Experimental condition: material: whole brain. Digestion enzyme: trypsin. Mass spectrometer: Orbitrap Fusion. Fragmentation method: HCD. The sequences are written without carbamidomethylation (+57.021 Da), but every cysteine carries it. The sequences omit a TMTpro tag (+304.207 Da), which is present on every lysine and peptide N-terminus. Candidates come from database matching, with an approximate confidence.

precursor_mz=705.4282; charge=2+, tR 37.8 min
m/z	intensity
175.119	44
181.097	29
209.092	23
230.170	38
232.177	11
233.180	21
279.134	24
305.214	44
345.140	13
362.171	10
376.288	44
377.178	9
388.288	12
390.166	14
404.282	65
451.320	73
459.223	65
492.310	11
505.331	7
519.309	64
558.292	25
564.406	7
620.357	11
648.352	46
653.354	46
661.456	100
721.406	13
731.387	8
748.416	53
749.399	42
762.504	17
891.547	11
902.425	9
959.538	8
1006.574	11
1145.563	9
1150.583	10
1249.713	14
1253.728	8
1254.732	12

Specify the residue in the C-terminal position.
K, that is, lysine.

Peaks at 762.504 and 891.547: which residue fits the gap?
The gap is 129.043, which matches glutamate (E), residue mass 129.043.

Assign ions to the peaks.
  451.320 y1 +K
  564.406 y2 +L
  661.456 y3 +P
  762.504 y4 +T
  891.547 y5 +E
  1006.574 y6 +D
  404.282 b1 +V
  519.309 b2 +D
  648.352 b3 +E
  749.399 b4 +T
  959.538 b6 +PL
  731.387 b4-H2O
  376.288 a1
  620.357 a3
  721.406 a4
  305.214 intact tag

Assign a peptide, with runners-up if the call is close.
VDETPLK
Confidence: 99%
Other contenders: none

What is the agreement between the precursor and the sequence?
Since the calculated m/z is 705.4284, the error works out to -0.3 ppm.

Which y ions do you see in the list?
y1, y2, y3, y4, y5 and y6.